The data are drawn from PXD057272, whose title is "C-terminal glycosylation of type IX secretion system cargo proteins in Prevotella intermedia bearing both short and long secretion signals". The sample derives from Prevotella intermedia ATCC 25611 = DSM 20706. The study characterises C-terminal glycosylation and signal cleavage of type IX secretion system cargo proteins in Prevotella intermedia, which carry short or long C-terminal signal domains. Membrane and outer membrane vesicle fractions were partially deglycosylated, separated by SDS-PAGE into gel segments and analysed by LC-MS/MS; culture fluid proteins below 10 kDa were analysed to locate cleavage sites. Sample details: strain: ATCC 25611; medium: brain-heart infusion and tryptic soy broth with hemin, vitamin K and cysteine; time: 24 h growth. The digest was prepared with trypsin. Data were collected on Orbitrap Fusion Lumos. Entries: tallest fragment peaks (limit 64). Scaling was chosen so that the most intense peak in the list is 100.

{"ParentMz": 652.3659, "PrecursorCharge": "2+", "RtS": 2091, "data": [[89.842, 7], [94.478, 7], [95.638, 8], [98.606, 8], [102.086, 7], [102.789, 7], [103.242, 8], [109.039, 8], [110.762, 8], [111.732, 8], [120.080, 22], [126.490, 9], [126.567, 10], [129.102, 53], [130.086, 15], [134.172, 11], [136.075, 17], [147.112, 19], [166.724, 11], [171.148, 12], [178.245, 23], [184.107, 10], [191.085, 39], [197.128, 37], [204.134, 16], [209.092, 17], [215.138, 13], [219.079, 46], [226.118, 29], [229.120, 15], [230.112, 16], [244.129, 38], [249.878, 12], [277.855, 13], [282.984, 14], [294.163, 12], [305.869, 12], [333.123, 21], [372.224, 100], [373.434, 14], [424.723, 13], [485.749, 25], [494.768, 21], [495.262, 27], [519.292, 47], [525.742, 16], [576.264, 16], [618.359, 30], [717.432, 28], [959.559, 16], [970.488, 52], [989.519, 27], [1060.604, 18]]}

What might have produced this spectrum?
DKTELVVFPAGK
Confidence: firm

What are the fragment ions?
mz,ion
147.112,y1
204.134,y2
372.224,y4
519.292,y5
618.359,y6
717.432,y7
959.559,y9
1060.604,y10
244.129,b2
129.102,y1-H2O
130.086,y1-NH3
226.118,b2-H2O
120.080,imm F

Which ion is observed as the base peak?
The peak at m/z 372.224 belongs to y4, i.e. the last 4 residues (PAGK), charge 1+.

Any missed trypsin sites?
Number missed: 1, directly after K2.

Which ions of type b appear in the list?
b2.